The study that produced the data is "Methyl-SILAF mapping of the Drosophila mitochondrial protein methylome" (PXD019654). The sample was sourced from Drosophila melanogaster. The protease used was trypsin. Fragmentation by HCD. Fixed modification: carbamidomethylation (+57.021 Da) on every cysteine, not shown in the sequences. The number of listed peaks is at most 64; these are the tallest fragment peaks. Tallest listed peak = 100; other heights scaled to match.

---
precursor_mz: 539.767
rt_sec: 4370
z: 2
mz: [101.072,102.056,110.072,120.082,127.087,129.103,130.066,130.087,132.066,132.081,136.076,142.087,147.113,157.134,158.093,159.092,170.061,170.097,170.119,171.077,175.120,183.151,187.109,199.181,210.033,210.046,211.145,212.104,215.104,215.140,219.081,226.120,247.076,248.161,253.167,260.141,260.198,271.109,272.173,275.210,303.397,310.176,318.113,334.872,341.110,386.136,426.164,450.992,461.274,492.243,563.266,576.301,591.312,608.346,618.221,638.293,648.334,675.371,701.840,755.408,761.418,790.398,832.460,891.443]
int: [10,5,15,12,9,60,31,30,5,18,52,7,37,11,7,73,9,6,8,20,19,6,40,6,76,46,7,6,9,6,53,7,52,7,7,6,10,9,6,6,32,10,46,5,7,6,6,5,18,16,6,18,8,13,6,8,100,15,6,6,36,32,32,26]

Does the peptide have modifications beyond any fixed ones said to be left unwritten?
No modifications to list.

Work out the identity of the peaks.
| m/z | ion |
|---|---|
| 175.120 | y1 |
| 492.243 | y4 |
| 591.312 | y5 |
| 648.334 | y6 |
| 761.418 | y7 |
| 832.460 | y8 |
| 247.076 | b2 |
| 318.113 | b3 |
| 158.093 | y1-NH3 |
| 219.081 | a2 |
| 102.056 | imm(E) |

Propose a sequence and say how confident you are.
DMAIGVETSR
Confidence in the match: 0.99

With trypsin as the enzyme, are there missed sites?
It has none.

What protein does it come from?
Medium-chain specific acyl-CoA dehydrogenase, mitochondrial (Mcad, Q9VSA3), residues 321 to 330.

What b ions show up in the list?
b2 and b3.